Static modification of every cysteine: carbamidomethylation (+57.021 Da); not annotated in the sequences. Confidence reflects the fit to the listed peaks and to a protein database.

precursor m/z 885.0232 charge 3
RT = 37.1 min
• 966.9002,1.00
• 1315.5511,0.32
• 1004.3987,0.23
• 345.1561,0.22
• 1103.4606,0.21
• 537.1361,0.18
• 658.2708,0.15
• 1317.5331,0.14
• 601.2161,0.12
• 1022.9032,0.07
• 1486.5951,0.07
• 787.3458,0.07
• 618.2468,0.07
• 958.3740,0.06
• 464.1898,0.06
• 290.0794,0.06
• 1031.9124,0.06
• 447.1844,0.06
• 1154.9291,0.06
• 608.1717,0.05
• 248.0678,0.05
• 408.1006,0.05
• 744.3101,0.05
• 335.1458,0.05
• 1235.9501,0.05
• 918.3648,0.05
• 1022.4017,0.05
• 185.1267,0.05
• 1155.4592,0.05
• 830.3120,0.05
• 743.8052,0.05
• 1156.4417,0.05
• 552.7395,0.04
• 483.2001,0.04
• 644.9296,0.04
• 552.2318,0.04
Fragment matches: y2 335.15, y3 464.19, y6 787.35, y8 1004.40, y9 1103.46, y9 2+ 552.23, y11 1315.55, y11 2+ 658.27, y13 1486.60, y13 2+ 743.81, y16 2+ 918.36, y17 2+ 966.90, y20 2+ 1154.93, b2 185.13, b3 345.16, y17-NH3 2+ 958.37, y18-H2O 2+ 1022.40, y18-NH3 2+ 1022.90, internal CS 248.07, internal CE 290.08, internal EPGY 447.18, internal CSCE 537.14, internal PGYEGN 618.25, y13 2+ isotope 744.31
Interpretation: AICSCEPGYEGNPDVGCHSVECR - 99%
Elemental formula: C105H161N33O40S4
Theoretical neutral mass: 2652.0461 Da
Share of listed intensity explained: 81%
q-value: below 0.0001
Source protein: Dumpy (A0A7M7QVF9)
Residues: 15303-15325
Species: Nasonia vitripennis
Neutral mass: 2652.048 Da
Residues whose order the peaks leave open: A1-I2, S4-E6, G8-E10, G11-N12, P13-D14, G16-C17, H18-V20, C22-R23

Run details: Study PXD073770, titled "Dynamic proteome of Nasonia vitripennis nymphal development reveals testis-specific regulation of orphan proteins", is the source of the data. The origin of the sample is Nasonia vitripennis. Peptides were generated by digestion with trypsin. Source instrument: Q Exactive HF.